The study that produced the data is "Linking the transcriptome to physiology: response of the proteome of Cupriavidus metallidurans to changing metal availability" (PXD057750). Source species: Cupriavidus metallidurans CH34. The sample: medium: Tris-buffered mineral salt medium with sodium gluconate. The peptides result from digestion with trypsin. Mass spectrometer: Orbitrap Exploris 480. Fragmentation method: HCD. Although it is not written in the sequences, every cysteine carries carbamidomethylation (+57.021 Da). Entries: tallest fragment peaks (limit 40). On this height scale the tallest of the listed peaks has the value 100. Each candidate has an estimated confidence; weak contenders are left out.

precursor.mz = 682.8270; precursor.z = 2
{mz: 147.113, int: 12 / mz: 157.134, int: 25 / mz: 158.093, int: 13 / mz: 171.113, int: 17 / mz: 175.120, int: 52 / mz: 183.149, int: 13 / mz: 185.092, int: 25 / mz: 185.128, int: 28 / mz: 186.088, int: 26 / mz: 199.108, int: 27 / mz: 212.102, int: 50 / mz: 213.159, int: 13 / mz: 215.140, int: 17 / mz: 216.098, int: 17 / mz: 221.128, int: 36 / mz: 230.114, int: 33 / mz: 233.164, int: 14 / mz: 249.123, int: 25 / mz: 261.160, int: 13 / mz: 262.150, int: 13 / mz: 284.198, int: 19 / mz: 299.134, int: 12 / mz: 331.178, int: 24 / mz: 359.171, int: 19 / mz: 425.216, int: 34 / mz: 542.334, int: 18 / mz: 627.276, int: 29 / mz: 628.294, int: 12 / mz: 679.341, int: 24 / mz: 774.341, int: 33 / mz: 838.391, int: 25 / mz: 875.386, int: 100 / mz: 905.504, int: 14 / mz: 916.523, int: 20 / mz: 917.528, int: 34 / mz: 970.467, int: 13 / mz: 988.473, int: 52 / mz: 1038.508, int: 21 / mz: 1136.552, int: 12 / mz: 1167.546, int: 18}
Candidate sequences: {"GATFLTFSDYSR": 0.99}
Formula: C62H89N15O20
Calculated monoisotopic mass: 1363.6408 Da
Precursor error: -1.0 ppm
Intensity explained: 55%
Cleavages seen: 8 of 11
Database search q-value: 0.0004
Protein match: Transketolase (cbbT2, Q1LJ23)
Organism: Cupriavidus metallidurans
Neutral mass: 1363.639 Da
Cleavage: one end was not made by the enzyme
Residues the ladder does not order: G1-T3, S8-D9
Marked peaks: y1-NH3 at 158.093; y1 at 175.120; b3-H2O at 212.102; internal-LT at 215.140; internal-TF-CO at 221.128; b3 at 230.114; internal-FL-CO at 233.164; internal-TF at 249.123; internal-FL at 261.160; y2 at 262.150; b4-H2O at 359.171; y3 at 425.216; y5 at 627.276; y6 at 774.341; y7 at 875.386; y8-H2O at 970.467; y8 at 988.473